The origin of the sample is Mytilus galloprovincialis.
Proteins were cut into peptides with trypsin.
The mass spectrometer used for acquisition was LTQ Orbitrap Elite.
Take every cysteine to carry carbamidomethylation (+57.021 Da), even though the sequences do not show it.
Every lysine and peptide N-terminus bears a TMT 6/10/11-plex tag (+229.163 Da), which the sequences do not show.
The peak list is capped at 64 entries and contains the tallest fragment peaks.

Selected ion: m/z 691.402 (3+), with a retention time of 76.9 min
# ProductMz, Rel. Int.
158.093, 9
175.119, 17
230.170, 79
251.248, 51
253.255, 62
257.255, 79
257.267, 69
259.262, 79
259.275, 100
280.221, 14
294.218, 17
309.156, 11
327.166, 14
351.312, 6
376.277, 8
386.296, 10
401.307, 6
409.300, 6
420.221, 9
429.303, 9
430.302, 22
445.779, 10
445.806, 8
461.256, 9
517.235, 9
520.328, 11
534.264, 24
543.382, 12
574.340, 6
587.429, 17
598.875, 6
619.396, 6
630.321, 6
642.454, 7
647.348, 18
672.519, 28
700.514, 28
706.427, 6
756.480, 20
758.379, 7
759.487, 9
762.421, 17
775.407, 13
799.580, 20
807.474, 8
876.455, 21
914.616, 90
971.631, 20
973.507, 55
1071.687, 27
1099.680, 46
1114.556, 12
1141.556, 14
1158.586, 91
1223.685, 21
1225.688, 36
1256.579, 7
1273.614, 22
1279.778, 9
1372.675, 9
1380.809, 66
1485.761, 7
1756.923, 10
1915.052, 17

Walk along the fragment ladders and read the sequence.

The precursor's neutral mass is 2071.184 Da, given m/z 691.402 and charge 3+.

From the C-terminus, the y series, with water plus one proton (19.018) as its origin:
y1 175.119: +156.101 = R
y(n) 420.221: +245.102 = a gap that fits M + N (order open)
y(n) 534.264: +114.043 = N
y(n) 647.348: +113.084 = L/I
y(n) 775.407: +128.059 = Q
y(n) 876.455: +101.048 = T
y(n) 973.507: +97.052 = P
y(n) 1158.586: +185.079 = a gap that fits A + N, or G + Q (order open)
y(n) 1273.614: +115.028 = a mass that would fit D
y(n) 1372.675: +99.061 = V
y(n) 1485.761: +113.086 = L/I
Intact peptide (MH+) less the final y ion: 586.43 = K(+229.16) with the terminal +229.16

b ladder, read from the N-terminal end, beginning with a proton (1.007):
b1 587.429: +586.422 = K(+229.16) with the terminal +229.16
b2 700.514: +113.085 = L/I
b3 799.580: +99.066 = V
b4 914.616: +115.036 = a mass that would fit D
b5 971.631: +57.015 = G
b6 1099.680: +128.049 = Q

Reading, N- to C-terminus: KLV{115.036}GQPTQLN{245.102}R (unresolved stretches are given as masses). Leu and Ile weigh the same, so both are written L.

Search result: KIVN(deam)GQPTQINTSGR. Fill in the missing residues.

115.036 Da is N(deam), whose residues add up to 115.027.
245.102 Da is TSG, whose residues add up to 245.101.
The peptide's calculated mass is 2071.179 Da.

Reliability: firm, 99%
Assignments: 1158.59 (y11), 914.62 (b4), 230.17 (intact tag), 973.51 (y9), 1099.68 (b6), 672.52 (a2), 700.51 (b2), 1071.69 (a6), 534.26 (y5), 1273.61 (y12), 876.46 (y8), 971.63 (b5), 799.58 (b3), 647.35 (y6), 294.22 (b1++), 587.43 (b1), 175.12 (y1), 327.17 (internal QPT), 1141.56 (y11-NH3), 775.41 (y7), 309.16 (internal QPT-H2O), 1372.68 (y13), 1279.78 (b8-H2O), 420.22 (y4), 158.09 (y1-NH3), 517.24 (y5-NH3), 758.38 (y7-NH3), 1485.76 (y14), 1256.58 (y12-NH3), 598.88 (b7++), 630.32 (y6-NH3)